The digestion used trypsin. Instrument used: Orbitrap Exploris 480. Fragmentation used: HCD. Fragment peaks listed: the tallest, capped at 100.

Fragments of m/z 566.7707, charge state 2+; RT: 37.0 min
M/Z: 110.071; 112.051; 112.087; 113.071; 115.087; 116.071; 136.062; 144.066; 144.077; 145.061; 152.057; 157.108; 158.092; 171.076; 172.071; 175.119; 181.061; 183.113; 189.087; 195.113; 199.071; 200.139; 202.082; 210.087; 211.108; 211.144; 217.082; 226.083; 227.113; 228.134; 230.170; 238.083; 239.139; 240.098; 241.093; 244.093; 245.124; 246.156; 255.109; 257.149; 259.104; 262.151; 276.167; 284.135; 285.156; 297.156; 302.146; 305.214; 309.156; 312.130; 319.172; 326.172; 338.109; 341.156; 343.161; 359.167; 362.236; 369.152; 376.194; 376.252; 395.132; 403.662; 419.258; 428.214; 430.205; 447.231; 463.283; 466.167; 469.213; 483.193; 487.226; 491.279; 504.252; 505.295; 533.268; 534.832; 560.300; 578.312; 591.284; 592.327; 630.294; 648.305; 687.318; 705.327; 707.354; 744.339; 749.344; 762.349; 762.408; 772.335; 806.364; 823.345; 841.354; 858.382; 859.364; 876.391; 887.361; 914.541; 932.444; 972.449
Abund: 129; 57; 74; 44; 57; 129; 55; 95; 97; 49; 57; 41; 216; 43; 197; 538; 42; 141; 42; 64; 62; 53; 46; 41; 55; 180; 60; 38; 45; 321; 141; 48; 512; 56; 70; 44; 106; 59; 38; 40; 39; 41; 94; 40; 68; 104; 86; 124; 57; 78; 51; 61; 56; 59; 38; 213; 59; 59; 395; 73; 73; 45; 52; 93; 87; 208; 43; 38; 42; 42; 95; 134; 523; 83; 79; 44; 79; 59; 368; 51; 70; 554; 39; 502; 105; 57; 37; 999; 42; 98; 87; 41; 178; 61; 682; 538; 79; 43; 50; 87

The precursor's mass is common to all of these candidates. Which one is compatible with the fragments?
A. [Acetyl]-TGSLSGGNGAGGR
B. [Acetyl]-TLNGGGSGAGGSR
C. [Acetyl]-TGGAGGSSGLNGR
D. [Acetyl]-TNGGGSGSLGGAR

B.

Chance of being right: 99%
Assigned peaks:
mz,ion
175.12,y1
262.15,y2
319.17,y3
376.19,y4
447.23,y5
504.25,y6
591.28,y7
648.31,y8
705.33,y9
762.35,y10
876.39,y11
144.07,b1
257.15,b2
428.21,b4
157.11,y1-H2O
158.09,y1-NH3
245.12,y2-NH3
302.15,y3-NH3
359.17,y4-NH3
430.21,y5-NH3
487.23,y6-NH3
630.29,y8-H2O
687.32,y9-H2O
744.34,y10-H2O
858.38,y11-H2O
859.36,y11-NH3
972.45,y12-NH3
239.14,b2-H2O
116.07,a1
144.08,internal NG-CO
145.06,internal GS
172.07,internal NG
200.14,internal LN-CO
202.08,internal GGS
228.13,internal LN
259.10,internal GGGS
285.16,internal LNG
112.09,imm. R-NH3